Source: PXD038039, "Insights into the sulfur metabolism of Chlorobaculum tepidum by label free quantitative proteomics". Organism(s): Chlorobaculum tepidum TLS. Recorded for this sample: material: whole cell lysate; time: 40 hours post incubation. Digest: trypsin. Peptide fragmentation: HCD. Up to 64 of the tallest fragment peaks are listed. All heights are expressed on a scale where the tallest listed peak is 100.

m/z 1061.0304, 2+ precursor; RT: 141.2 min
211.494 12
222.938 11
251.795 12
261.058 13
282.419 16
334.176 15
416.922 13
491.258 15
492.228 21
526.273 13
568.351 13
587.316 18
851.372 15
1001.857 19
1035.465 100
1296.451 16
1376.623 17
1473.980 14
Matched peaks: [(492.228, "y4"), (851.372, "y7 +EMV"), (1035.465, "y9 +PS"), (1376.623, "y12 +NNL"), (334.176, "GYL internal")]
Top candidate: IGQGYLINNLPSEMVEESK (60%)